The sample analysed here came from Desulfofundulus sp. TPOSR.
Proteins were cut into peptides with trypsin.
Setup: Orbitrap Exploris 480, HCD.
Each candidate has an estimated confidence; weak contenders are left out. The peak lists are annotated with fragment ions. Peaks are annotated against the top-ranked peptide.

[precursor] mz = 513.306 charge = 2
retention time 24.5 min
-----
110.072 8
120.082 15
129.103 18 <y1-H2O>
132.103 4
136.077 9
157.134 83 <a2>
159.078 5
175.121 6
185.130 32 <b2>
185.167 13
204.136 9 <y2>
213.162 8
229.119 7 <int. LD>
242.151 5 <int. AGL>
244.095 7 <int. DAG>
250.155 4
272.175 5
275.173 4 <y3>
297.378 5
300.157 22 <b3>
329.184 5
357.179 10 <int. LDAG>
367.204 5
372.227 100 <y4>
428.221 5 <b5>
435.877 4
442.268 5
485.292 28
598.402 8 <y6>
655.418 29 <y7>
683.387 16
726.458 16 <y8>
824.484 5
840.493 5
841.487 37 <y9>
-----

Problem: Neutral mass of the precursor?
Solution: 1024.597 Da = 2 × (m/z − 1.00728).

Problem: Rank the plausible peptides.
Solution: {"ALDAGLIPAGK": "99%"}

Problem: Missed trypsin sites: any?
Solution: It has none.